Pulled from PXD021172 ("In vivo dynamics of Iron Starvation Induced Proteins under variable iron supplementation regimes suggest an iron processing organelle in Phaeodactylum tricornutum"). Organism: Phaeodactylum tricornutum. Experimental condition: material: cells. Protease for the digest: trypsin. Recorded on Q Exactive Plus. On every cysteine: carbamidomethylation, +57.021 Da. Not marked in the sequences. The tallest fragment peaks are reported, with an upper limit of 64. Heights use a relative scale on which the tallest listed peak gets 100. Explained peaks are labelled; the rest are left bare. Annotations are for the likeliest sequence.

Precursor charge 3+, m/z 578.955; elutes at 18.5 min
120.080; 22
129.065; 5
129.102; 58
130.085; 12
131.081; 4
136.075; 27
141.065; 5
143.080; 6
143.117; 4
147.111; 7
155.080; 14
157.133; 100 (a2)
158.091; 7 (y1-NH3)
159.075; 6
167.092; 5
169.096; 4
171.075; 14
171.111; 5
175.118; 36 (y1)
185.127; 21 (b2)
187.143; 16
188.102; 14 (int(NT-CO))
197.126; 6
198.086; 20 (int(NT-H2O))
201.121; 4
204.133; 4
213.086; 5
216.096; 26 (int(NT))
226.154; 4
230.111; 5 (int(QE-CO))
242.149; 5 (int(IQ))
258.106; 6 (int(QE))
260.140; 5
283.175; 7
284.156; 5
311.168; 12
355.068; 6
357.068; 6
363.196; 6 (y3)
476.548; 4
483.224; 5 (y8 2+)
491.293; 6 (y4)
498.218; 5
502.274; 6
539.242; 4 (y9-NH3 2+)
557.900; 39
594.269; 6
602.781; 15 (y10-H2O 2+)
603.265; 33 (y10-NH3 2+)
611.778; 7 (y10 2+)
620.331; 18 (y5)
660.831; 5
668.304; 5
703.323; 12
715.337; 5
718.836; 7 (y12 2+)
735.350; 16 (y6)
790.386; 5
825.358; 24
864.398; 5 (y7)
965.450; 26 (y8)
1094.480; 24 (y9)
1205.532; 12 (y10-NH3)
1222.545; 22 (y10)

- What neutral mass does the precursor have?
  Evaluating 3 × (m/z − 1.00728) gives 1733.843 Da.

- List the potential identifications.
  #1 AINTIQETEDEKTSR 99%

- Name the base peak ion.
  Ion a2 is the peak at m/z 157.133: the first 2 residues (AI), charge 1+, minus CO.